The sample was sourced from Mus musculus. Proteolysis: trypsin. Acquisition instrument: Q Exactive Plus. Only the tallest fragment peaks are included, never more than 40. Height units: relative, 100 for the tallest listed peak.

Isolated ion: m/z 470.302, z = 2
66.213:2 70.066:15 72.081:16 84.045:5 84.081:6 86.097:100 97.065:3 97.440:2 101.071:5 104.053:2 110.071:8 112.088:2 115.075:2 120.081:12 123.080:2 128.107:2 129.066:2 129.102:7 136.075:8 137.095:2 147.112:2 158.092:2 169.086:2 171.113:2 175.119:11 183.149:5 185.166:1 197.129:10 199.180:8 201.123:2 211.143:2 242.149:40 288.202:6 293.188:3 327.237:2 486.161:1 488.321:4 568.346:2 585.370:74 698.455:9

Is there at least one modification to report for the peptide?
No modification to report.

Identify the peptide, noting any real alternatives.
1) GALLPLSLR, probability 0.99

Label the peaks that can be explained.
imm. P 70.066
imm. L/I 86.097
a2 101.071
imm. R-NH3 112.088
b2 129.066
y1-NH3 158.092
y1 175.119
internal LP-CO 183.149
internal LS 201.123
internal LP 211.143
b3 242.149
y2 288.202
y5++ 293.188
y4 488.321
y5-NH3 568.346
y5 585.370
y6 698.455

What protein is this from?
Exocyst complex component 2 (Exoc2, Q9D4H1), residues 519 to 527.